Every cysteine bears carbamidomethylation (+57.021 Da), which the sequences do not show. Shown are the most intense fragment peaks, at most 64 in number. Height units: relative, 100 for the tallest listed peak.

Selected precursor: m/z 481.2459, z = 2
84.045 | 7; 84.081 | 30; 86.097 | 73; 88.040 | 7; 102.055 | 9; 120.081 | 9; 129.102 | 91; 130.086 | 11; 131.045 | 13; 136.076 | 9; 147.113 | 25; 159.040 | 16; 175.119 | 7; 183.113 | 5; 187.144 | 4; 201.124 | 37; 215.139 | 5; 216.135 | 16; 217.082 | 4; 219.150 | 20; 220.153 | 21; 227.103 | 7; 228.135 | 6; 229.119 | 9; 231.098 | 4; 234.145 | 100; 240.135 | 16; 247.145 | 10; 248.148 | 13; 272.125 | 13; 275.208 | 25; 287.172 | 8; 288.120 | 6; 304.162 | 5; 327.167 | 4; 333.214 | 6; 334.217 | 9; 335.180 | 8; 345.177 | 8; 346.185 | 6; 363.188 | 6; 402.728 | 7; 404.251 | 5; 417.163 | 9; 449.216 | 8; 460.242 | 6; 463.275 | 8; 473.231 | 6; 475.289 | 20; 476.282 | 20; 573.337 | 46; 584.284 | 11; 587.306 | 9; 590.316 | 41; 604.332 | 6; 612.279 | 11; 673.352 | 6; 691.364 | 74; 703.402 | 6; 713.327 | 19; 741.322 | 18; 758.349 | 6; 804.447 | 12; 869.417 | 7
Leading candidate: [Acetyl]-DLTDAEKK
ID confidence: secure
Mods: acetylation on the N-terminus
Calculated mass: 960.4764 Da
Precursor mass error: +0.9 ppm
Explained intensity: 44%
Backbone bonds with an ion: 7 of 7
Neutral mass: 960.477 Da
Order not shown by the fragments: none
Annotated peaks:
147.11,y1
275.21,y2
404.25,y3
475.29,y4
590.32,y5
691.36,y6
346.19,y6^2
804.45,y7
402.73,y7^2
129.10,y1-H2O
130.09,y1-NH3
673.35,y6-H2O
288.12,int(TDA)
417.16,int(TDAE)
84.05,immonium E-H2O
84.08,immonium K-NH3
86.10,immonium L/I
88.04,immonium D
102.06,immonium E

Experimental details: This one is from Borreliella burgdorferi. Sample details: run type: fraction series; strain: B31-5A4; extract: total proteome, high pH reversed-phase fractionation; fraction: fraction 4.